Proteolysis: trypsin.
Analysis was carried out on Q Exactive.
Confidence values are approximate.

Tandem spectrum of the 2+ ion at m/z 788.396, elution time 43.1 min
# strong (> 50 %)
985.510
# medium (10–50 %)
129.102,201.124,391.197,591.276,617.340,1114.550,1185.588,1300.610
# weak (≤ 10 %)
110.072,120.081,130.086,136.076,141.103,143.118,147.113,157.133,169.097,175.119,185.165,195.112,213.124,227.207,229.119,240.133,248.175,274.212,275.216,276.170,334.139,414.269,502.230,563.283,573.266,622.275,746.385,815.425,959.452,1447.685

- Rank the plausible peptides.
  KFDAEPAAEPFTPR
How sure: almost certain, 99%
Other possibilities: none close

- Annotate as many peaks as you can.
  120.081,imm. F
141.103,int. PA-CO
169.097,int. PA
175.119,y1
240.133,int. PAA
248.175,a2
276.170,b2
334.139,int. FDA
391.197,b3
563.283,a5
573.266,b5-H2O
591.276,b5
617.340,y5
746.385,y6
959.452,b9
985.510,y9
1114.550,y10
1185.588,y11
1300.610,y12
1447.685,y13

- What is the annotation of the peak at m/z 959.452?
  m/z 959.452 is labelled b9, which refers to the first 9 residues (KFDAEPAAE), charge 1+.

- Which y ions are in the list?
  y1, y5, y6, y9, y10, y11, y12 and y13.